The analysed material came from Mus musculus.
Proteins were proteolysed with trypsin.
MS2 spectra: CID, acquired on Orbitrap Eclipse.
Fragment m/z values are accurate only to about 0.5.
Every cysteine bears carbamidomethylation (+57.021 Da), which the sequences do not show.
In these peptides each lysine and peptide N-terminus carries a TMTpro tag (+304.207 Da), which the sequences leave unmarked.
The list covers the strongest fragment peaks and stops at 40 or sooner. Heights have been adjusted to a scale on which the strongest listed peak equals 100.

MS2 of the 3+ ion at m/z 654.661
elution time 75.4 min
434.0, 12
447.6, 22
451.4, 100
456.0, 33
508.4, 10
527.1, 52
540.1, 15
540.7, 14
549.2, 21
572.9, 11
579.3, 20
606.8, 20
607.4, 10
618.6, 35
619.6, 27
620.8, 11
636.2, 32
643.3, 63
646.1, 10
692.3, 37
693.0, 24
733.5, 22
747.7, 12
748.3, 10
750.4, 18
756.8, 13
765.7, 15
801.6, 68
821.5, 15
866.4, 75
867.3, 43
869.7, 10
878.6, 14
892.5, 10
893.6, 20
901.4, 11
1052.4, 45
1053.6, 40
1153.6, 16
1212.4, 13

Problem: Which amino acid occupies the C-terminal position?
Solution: Lysine, i.e. K.

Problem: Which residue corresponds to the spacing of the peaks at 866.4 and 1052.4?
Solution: It works out to 186.0, which fits tryptophan (W) (residue mass 186.1).

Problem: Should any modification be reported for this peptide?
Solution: No.

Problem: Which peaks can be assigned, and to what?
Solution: 451.4 y_1, 456.0 y_5²⁺, 527.1 b_6²⁺, 549.2 y_6²⁺, 579.3 y_2, 606.8 b_7²⁺, 636.2 y_3, 692.3 b_9²⁺, 750.4 y_4, 756.8 b_10²⁺, 866.4 b_5, 867.3 b_5 M+1, 1052.4 b_6, 1212.4 b_7

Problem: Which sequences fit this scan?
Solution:
1. DTMDVWCNGQK - 0.99